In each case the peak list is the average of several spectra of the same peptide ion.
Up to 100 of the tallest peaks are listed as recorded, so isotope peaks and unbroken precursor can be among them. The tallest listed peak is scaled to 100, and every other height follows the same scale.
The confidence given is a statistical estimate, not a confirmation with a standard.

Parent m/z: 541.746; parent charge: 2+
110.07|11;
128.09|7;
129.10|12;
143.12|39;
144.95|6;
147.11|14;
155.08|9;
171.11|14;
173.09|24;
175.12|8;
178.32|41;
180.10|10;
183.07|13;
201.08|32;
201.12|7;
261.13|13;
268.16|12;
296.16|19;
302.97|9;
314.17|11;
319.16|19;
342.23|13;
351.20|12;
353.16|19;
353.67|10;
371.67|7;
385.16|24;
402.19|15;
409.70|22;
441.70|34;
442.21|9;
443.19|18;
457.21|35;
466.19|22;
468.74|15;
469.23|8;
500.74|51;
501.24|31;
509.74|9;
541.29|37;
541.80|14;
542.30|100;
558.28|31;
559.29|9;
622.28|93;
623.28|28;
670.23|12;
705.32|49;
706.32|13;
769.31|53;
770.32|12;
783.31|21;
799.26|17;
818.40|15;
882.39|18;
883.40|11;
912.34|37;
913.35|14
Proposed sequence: EALM(+15.99)GVM(+15.99)GDK - very high
Modified residues: oxidation on M4 and oxidation on M7
Explained intensity: 52%
Order not shown by the fragments: E1-A2, G5-V6, G8-D9
Fragment ions: y1-H2O 129.10; y1 147.11; a2 173.09; b2-H2O 183.07; b2 201.08; b3-H2O 296.16; b3 314.17; y3 319.16; y7-CH4SO(2+) 353.16; y7-CH4SO(2+) M+1 353.67; y7(2+) 385.16; y4-CH4SO 402.19; y8-CH4SO(2+) 409.70; y8(2+) 441.70; y8(2+) M+1 442.21; b4-H2O 443.19; y4 466.19; precursor-CH4SO(2+) 509.74; y6-CH4SO 558.28; y6-CH4SO M+1 559.29; y6 622.28; y6 M+1 623.28; y7-CH4SO 705.32; y7-CH4SO M+1 706.32; y7 769.31; y7 M+1 770.32; y8-CH4SO 818.40; y8 882.39; y8 M+1 883.40

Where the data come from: The sample was prepared from Escherichia coli. The spectra were recorded with HCD fragmentation.